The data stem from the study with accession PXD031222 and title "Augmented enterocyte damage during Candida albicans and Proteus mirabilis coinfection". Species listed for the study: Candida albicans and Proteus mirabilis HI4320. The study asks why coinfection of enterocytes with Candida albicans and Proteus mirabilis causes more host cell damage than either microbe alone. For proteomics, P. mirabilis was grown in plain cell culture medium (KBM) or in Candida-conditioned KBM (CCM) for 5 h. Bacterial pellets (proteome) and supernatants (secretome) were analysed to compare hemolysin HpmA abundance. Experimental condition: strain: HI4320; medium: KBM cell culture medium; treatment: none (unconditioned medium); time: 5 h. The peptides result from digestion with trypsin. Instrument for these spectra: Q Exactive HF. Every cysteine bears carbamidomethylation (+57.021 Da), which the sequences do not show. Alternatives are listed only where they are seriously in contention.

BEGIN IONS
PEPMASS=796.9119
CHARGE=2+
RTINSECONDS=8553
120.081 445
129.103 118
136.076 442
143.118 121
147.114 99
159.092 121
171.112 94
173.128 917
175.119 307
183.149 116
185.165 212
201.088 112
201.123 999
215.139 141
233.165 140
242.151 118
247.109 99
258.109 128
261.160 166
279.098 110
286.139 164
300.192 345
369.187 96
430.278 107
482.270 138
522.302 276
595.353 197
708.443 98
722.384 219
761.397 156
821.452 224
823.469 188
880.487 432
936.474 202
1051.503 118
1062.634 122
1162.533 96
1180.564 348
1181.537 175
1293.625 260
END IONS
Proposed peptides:
- SLVIEDDVAEALYR	firm
Modifications: none
Formula: C70H113N17O25
Precursor error: -0.1 ppm
Explained intensity: 58%
Backbone bonds with an ion: 9 of 13
Protein match: Guanosine-inosine kinase (gsk, B4F1P9)
Location: 67-80
Organism: Proteus mirabilis
Measured neutral mass: 1591.809 Da
Residues the ladder does not order: S1-L2, A9-E10, A11-Y13
Peak annotations:
imm. Y 136.08
internal-VA-28 143.12
internal-VA 171.11
a2 173.13
y1 175.12
internal-AE 201.09
b2 201.12
internal-DVA 286.14
b3 300.19
y4 522.30
y6 722.38
y7 821.45
y8 936.47
y9 1051.50
y10-18 1162.53
y10 1180.56
y11 1293.63